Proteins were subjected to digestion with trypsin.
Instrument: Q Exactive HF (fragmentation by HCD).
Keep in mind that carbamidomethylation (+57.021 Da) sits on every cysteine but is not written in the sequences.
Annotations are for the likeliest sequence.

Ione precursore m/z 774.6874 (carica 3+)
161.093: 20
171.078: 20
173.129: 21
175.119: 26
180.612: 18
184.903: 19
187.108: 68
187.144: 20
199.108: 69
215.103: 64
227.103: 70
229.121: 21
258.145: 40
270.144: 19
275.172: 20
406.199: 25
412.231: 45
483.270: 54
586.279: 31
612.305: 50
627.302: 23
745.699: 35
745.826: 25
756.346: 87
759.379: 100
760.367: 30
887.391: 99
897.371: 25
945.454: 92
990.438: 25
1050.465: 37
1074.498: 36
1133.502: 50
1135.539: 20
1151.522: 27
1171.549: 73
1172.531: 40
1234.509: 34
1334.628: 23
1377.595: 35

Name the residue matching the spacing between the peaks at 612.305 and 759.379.
The match is phenylalanine (F): gap 147.074, residue mass 147.068.

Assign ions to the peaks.
y2 275.172
y3 412.231
y4 483.270
y5 612.305
y6 759.379
y7 945.454
y8 1074.498
y9 1171.549
y9++ 586.279
b6 627.302
b7 756.346
b8 887.391
b9 1050.465
b10 1151.522
b12 1377.595
y2-NH3 258.145
b2-H2O 171.078
b3-H2O 270.144
b10-H2O 1133.502
a2 161.093
internal TP 199.108
internal PE 227.103

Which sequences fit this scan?
STVTTHEMYTPEWFEAHQK - confident

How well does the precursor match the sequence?
-0.8 ppm, based on a calculated m/z of 774.6880.